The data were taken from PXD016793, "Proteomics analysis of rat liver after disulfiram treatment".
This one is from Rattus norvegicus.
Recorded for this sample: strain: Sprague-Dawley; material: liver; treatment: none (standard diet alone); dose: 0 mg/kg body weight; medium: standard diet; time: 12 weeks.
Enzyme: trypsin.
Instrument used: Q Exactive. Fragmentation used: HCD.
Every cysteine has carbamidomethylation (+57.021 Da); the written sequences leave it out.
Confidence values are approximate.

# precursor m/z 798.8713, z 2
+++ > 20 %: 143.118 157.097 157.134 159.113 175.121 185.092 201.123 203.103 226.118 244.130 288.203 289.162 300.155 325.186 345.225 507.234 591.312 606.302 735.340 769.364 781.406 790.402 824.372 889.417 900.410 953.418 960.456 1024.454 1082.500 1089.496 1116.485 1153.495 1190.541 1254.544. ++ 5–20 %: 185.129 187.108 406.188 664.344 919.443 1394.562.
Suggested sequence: GVSVTEAECTAM(ox)GLR (0.99)
PTMs: oxidation on M12; Intensity explained: 56%; Cleavages seen: 11 of 14; Protein: RCG20363, isoform CRA_a (Mtarc1, A6JGP5); Protein positions: 74-88; Protein's organism: Rattus norvegicus
Interpreted peaks: b2 at 157.097 | int VS-CO at 159.113 | y1 at 175.121 | int VS at 187.108 | int VT at 201.123 | b3-H2O at 226.118 | b3 at 244.130 | y2 at 288.203 | b4-H2O at 325.186 | y3 at 345.225 | y6 at 664.344 | y7 at 824.372 | y8-CH4SO at 889.417 | y8 at 953.418 | y9-CH4SO at 960.456 | y9 at 1024.454 | y10-CH4SO at 1089.496 | y10 at 1153.495 | y11-CH4SO at 1190.541 | y11 at 1254.544
Another precursor seems to contribute: TTSCCFGGKDYSEMYVTCAR (3+), giving b2 at 203.103 | y3 at 406.188 | y4 at 507.234 | y5 at 606.302 | y6 at 769.364 | y7 at 900.410 | y9 at 1116.485